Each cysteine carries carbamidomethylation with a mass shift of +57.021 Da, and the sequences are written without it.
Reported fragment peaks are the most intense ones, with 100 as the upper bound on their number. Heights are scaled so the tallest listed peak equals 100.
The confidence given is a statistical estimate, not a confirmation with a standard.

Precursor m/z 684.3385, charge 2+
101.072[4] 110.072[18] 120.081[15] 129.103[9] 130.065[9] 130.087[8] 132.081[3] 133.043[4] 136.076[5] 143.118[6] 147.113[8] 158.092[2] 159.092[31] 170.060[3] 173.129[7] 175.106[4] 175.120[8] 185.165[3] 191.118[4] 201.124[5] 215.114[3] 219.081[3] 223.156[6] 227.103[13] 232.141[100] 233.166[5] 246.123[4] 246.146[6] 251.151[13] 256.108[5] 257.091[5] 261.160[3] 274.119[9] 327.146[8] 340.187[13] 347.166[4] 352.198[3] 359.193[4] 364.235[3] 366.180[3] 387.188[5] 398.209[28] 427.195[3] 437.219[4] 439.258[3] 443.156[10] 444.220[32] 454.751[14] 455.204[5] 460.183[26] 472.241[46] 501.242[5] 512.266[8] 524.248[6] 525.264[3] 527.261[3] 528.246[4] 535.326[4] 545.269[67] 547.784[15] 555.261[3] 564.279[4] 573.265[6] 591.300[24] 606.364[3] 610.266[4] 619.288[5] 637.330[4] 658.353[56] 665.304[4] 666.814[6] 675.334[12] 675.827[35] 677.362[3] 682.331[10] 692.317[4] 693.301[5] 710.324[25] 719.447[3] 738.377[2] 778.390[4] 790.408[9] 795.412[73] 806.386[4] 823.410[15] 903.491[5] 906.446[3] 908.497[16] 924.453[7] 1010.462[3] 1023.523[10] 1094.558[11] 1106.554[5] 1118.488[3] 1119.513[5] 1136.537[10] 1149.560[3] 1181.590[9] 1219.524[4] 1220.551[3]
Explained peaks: 175.120 is y(1) +R, 232.141 is y(2) +G, 347.166 is y(3) +D, 444.220 is y(4) +P, 545.269 is y(5) +T, 658.353 is y(6) +I, 795.412 is y(7) +H, 398.209 is y(7)++, 908.497 is y(8) +I, 454.751 is y(8)++, 1023.523 is y(9) +D, 512.266 is y(9)++, 1094.558 is y(10) +A, 547.784 is y(10)++, 1181.590 is y(11) +S, 591.300 is y(11)++, 274.119 is b(2) +WS, 460.183 is b(4) +AD, 573.265 is b(5) +I, 710.324 is b(6) +H, 823.410 is b(7) +I, 924.453 is b(8) +T, 1136.537 is b(10) +PD, 158.092 is y(1)-NH3, 215.114 is y(2)-NH3, 427.195 is y(4)-NH3, 527.261 is y(5)-H2O, 528.246 is y(5)-NH3, 778.390 is y(7)-NH3, 256.108 is b(2)-H2O, 327.146 is b(3)-H2O, 555.261 is b(5)-H2O, 692.317 is b(6)-H2O, 906.446 is b(8)-H2O, 246.123 is a(2), 682.331 is a(6), 675.334 is p-H2O++, 675.827 is p-NH3++, 223.156 is int(IH-CO), 251.151 is int(IH), 352.198 is int(HIT), 364.235 is int(IHI), 366.180 is int(DIH), 387.188 is int(SADI), 437.219 is int(ADIH), 110.072 is imm. H, 159.092 is imm. W
Interpretation: WSADIHITPDGR - 99%
PTMs: none | Calculated mass: 1366.6630 Da | Matched intensity: 71% | Backbone bonds with an ion: 11 of 11 | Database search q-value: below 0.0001 | From protein: 6-phosphogluconolactonase (pgl, Q7N6R1) | Residues: 227-238 | Species: Photorhabdus laumondii | Neutral mass: 1366.662 Da | Residues whose order the peaks leave open: none

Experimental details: The specimen is from Photorhabdus laumondii. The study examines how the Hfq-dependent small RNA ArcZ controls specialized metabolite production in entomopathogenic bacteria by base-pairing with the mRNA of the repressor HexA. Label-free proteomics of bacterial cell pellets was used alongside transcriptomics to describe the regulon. Protease: trypsin. The spectra were recorded on Q Exactive.